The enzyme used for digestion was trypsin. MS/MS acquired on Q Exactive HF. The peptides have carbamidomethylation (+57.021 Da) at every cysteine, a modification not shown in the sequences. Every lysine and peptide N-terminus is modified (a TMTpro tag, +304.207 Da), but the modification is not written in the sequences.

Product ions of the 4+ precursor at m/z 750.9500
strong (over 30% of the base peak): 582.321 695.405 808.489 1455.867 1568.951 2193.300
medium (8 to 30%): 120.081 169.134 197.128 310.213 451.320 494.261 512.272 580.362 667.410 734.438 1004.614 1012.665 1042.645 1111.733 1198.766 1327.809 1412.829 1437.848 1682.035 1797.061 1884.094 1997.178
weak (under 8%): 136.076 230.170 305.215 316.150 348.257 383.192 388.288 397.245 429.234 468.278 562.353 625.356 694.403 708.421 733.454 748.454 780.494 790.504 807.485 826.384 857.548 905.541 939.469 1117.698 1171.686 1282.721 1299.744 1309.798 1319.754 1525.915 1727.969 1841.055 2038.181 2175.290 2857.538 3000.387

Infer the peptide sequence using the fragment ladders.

With m/z 750.9500 and charge 4+, the precursor has a neutral mass of 2999.771 Da.

y-ion series, C-terminus onward, starting at 19.018 (water plus a proton):
y1 451.320: +432.302 = K(+304.21)
y2 580.362: +129.042 = E
y3 1012.665: +432.303 = K(+304.21)
y4 1111.733: +99.068 = V
y5 1198.766: +87.033 = S
y6 1327.809: +129.043 = E
y7 1455.867: +128.058 = Q
y8 1568.951: +113.084 = L/I
y9 1682.035: +113.084 = L/I
y10 1797.061: +115.026 = D
y11 1884.094: +87.033 = S
y12 1997.178: +113.084 = L/I
y14 2193.300: +196.122 = a gap that fits P + V (order open)
MH+ - last y ion: 807.48 = a gap of unknown composition

b series, reading in from the N-terminus, initial value a proton (1.007):
b1 468.278: +467.271 = Y with the terminal +304.21
b2 582.321: +114.043 = N
b3 695.405: +113.084 = L/I
b4 808.489: +113.084 = L/I
b5 905.541: +97.052 = P
b6 1004.614: +99.073 = V
b7 1117.698: +113.084 = L/I
b9 1319.754: +202.056 = a gap that fits D + S (order open)

We match the spectrum to YNIIPVLSDILQESVKEK, calculated mass 2999.773 Da. Caveat: nothing in these steps tells L from I.

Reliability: 0.99
Explained peaks: 136.076 is imm. Y | 169.134 is internal PV-CO | 197.128 is internal PV | 305.215 is whole tag | 310.213 is internal IPV | 316.150 is internal LSD | 397.245 is internal PVLS | 429.234 is internal LSDI | 451.320 is y_1+ | 468.278 is b_1+ | 512.272 is internal PVLSD | 562.353 is y_2-H2O+ | 580.362 is y_2+ | 582.321 is b_2+ | 625.356 is internal PVLSDI | 667.410 is a_3+ | 695.405 is b_3+ | 748.454 is internal ESVK | 780.494 is a_4+ | 808.489 is b_4+ | 905.541 is b_5+ | 1004.614 is b_6+ | 1012.665 is y_3+ | 1111.733 is y_4+ | 1117.698 is b_7+ | 1198.766 is y_5+ | 1309.798 is y_6-H2O+ | 1319.754 is b_9+ | 1327.809 is y_6+ | 1437.848 is y_7-H2O+ | 1455.867 is y_7+ | 1568.951 is y_8+ | 1682.035 is y_9+ | 1797.061 is y_10+ | 1884.094 is y_11+ | 1997.178 is y_12+ | 2175.290 is y_14-H2O+ | 2193.300 is y_14+